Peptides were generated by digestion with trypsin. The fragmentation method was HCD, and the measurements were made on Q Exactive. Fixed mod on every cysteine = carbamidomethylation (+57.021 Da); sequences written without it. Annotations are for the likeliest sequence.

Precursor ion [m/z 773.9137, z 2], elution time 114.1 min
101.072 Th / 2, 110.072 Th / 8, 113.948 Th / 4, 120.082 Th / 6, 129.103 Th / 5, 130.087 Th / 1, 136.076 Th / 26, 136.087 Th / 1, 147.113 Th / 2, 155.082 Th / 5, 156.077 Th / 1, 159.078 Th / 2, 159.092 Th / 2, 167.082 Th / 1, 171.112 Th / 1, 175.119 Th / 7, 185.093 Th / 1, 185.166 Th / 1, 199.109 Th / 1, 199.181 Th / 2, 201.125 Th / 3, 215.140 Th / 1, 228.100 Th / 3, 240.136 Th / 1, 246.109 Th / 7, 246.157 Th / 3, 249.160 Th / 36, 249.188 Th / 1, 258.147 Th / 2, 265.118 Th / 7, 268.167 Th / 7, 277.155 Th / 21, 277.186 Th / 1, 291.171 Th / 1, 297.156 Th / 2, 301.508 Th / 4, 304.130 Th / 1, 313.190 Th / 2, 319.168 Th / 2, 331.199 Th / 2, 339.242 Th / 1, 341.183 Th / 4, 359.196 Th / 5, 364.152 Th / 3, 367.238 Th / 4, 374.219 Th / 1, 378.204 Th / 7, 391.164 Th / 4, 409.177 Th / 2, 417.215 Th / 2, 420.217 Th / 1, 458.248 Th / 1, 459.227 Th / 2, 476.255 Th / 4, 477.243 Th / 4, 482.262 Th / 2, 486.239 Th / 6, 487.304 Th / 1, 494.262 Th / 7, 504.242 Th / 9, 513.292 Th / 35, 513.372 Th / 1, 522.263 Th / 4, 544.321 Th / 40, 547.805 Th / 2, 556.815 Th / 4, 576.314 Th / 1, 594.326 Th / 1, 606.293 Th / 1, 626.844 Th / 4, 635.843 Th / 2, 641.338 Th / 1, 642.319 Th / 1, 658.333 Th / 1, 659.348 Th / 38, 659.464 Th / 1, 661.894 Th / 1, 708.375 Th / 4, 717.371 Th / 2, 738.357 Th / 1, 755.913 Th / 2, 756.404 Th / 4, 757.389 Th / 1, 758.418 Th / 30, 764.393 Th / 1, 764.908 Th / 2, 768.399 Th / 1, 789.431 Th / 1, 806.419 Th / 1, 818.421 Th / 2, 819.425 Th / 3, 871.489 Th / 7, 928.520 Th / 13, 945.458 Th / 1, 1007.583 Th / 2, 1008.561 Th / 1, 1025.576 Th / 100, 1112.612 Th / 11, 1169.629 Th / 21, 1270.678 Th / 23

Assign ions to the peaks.
175.119  y1 +R
246.157  y2 +A
374.219  y3 +Q
487.304  y4 +L
544.321  y5 +G
659.348  y6 +N[+0.9840]
758.418  y7 +V
928.520  y9 +GL
1025.576  y10 +P
513.292  y10++
1112.612  y11 +S
1169.629  y12 +G
1270.678  y13 +T
635.843  y13++
717.371  y14++ +Y
277.155  b2 +LY
378.204  b3 +T
522.263  b5 +GS
642.319  y6-NH3
547.805  y11-H2O++
576.314  y12-H2O++
626.844  y13-H2O++
708.375  y14-H2O++
417.215  b4-H2O
504.242  b5-H2O
249.160  a2
494.262  a5
764.908  precursor-H2O++
155.082  internal PG
159.078  internal TG
167.082  internal SP-H2O
171.112  internal GL
185.093  internal SP
228.100  internal TGS-H2O
246.109  internal TGS
265.118  internal YT
268.167  internal PGL
313.190  internal LQA
482.262  internal PGLVN[+0.9840]
101.072  immonium Q
136.076  immonium Y

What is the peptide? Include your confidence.
LYTGSPGLVN[+0.9840]GLQAR
Match confidence: almost certain

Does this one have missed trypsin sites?
No site was missed.

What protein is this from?
Ergosterol biosynthesis 28 homolog (ERG28, A0A8V0XLK2, Gallus gallus), residues 37 to 51.

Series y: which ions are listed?
y1, y2, y3, y4, y5, y6, y7, y9, y10, y11, y12, y13 and y14.